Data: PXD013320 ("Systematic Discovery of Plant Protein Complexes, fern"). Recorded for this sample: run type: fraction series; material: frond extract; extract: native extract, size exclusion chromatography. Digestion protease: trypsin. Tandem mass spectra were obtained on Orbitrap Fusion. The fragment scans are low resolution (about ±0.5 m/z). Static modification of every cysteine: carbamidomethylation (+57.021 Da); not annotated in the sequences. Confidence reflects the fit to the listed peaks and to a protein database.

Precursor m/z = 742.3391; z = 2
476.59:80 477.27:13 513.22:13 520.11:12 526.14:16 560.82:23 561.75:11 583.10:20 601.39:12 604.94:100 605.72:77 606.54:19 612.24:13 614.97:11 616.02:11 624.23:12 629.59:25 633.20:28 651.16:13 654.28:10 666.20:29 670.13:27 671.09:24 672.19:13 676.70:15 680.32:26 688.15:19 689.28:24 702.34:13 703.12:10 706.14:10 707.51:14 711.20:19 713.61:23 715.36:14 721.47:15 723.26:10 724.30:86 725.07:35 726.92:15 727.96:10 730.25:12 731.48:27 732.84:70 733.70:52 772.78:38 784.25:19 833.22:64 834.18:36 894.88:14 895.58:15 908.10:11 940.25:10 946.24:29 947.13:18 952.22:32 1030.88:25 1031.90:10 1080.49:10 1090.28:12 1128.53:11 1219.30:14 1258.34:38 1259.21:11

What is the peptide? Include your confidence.
  YTDGTIYSGYTSR	very strong

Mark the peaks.
y4	526.14
y5	583.10
y6	670.13
y7	833.22
y8	946.24
y11	1219.30
b6	651.16
b5-18	520.11
b6-18	633.20
b9-18	940.25
prec-18^2+	732.84
y7 isotope	834.18
y8 isotope	947.13